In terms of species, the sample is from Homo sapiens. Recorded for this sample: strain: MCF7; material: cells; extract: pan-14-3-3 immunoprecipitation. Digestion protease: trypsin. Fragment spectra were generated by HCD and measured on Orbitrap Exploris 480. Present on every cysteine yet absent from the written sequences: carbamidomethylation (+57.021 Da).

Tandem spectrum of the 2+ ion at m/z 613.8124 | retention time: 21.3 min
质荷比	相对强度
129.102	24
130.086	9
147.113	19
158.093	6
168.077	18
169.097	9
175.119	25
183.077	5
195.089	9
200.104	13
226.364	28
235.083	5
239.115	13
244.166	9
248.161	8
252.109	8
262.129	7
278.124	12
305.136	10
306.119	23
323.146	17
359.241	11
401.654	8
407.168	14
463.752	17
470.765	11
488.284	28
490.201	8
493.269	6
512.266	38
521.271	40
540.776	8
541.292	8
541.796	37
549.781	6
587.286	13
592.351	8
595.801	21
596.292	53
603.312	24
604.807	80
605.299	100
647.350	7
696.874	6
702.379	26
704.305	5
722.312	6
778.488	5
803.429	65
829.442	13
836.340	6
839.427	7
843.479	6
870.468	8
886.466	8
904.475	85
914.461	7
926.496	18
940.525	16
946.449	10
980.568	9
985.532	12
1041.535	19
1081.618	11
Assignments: 175.12 is y1 +R, 359.24 is y3 +LA, 488.28 is y4 +E, 603.31 is y5 +D, 702.38 is y6 +V, 803.43 is y7 +T, 904.48 is y8 +T, 1041.54 is y9 +H, 521.27 is y9++, 549.78 is y10++ +G, 323.15 is b3 +QGH, 886.47 is y8-H2O, 512.27 is y9-H2O++, 540.78 is y10-H2O++, 168.08 is b2-H2O, 305.14 is b3-H2O, 306.12 is b3-NH3, 407.17 is b4-NH3, 722.31 is b7-NH3, 158.09 is a2, 604.81 is precursor-H2O++, 605.30 is precursor-NH3++, 195.09 is internal GH, 239.12 is internal HT
Assignment: QGHTTVDELAR [99%]
Mods: none
Molecular formula: C50H83N17O19
Calculated monoisotopic mass: 1225.6051 Da
Share of listed intensity explained: 58%
Backbone bonds with an ion: 9 of 10
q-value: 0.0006
Source protein: Plectin (PLEC, Q15149)
Protein positions: 2811-2821
Termini: one end was not made by the enzyme